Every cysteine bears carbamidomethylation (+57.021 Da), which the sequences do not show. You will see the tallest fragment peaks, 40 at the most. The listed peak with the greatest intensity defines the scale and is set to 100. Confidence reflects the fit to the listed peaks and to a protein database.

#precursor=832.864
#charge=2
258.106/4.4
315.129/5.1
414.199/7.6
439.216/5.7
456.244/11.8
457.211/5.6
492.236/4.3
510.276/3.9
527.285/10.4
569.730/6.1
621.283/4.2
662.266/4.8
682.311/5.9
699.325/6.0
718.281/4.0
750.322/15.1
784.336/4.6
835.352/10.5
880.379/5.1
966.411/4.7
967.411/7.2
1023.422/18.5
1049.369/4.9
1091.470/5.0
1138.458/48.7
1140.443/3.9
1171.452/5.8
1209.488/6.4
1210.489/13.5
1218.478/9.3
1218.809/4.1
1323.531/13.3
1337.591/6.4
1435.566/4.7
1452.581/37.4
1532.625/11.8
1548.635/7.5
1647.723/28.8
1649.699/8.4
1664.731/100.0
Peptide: VIENADGSEEETDTR
Probability: 99%
PTMs: none; Elemental formula: C65H105N19O32; Calculated mass: 1663.7173 Da; Protein: Myosin-11 (MYH11, P35749); Organism: Homo sapiens; Order not shown by the fragments: V1-I2, S8-E9, T12-R15
Ions assigned:
m/z 1664.731: parent
m/z 1138.458: y_10
m/z 1452.581: y_13
m/z 1023.422: y_9
m/z 750.322: y_6
m/z 1323.531: y_12
m/z 456.244: b_4
m/z 527.285: b_5
m/z 1548.635: y_14-NH3
m/z 1209.488: y_11
m/z 569.730: y_10++
m/z 699.325: b_7
m/z 682.311: b_7-NH3
m/z 439.216: b_4-NH3
m/z 315.129: int(ENA)
m/z 662.266: y_12++
m/z 1435.566: y_13-NH3
m/z 966.411: y_8
m/z 492.236: y_4
m/z 621.283: y_5
m/z 718.281: y_13-NH3++

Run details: Sampled organism(s): Homo sapiens. The proteins had been digested by trypsin. Mass spectrometer: timsTOF Pro. Peaks come from MaxQuant's processed lists, in which most multiply charged fragments are given as 1+.